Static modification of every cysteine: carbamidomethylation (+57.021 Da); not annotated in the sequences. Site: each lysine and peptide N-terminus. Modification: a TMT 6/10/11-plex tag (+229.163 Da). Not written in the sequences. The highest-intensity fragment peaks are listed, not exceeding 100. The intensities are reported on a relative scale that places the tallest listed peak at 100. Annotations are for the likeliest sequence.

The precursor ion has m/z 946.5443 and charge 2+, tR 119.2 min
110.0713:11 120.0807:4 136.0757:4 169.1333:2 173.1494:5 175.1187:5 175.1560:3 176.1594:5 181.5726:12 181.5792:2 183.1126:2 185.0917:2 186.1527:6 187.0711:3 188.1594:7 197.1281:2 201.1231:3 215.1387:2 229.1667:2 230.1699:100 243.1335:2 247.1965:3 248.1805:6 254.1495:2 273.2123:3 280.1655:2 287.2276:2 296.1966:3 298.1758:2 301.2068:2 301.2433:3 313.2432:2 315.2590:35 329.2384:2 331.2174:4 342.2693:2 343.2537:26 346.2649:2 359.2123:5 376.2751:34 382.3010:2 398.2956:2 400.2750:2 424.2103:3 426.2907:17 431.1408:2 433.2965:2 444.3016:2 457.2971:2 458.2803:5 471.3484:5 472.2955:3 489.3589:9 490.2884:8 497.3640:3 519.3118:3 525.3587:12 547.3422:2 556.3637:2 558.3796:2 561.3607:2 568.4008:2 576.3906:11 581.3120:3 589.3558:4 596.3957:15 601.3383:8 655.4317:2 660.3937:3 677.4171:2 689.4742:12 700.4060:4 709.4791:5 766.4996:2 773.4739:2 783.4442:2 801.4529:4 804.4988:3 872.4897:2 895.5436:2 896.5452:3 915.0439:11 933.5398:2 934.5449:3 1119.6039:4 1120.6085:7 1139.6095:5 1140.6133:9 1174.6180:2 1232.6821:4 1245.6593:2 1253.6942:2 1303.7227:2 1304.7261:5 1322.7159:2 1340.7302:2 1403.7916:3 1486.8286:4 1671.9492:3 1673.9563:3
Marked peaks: 376.2751 y1; 489.3589 y2; 576.3906 y3; 689.4742 y4; 804.4988 y5; 933.5398 y6; 1119.6039 y8; 1232.6821 y9; 1303.7227 y10; 343.2537 b1; 490.2884 b2; 589.3558 b3; 660.3937 b4; 773.4739 b5; 471.3484 y2-H2O; 558.3796 y3-H2O; 426.2907 b2-CH4SO; 525.3587 b3-CH4SO; 596.3957 b4-CH4SO; 709.4791 b5-CH4SO; 766.4996 b6-CH4SO; 895.5436 b7-CH4SO; 1139.6095 b9-CH4SO; 315.2590 a1; 561.3607 a3; 431.1408 internal GEED; 230.1699 tag ion
Leading candidate: IM[+15.9949]VALGEEDLSIK
Conf.: almost certain
Mods: oxidation on M2
Chemical formula: C78[13C]8H148N16[15N]2O26S
Calculated monoisotopic mass: 1891.0742 Da
Error: -0.1 ppm
Matched intensity: 57%
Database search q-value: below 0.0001
Organism: Mus musculus
Precursor neutral mass: 1891.074 Da
Stretches of unproven order: G6-E7

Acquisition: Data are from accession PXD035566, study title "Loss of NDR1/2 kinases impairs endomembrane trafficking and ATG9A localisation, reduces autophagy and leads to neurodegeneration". The sample was taken from Mus musculus. The sample: strain: C57BL/6J background; material: hippocampus; time: postnatal day 20; extract: total proteome (phospho-enrichment flow-through), high-pH reversed-phase fraction; tmt mix: 5 control and 5 Ndr1/2 double knockout hippocampi; fraction: high-pH fraction 4. The digesting enzyme was trypsin. Run on Orbitrap Eclipse, fragmented with HCD.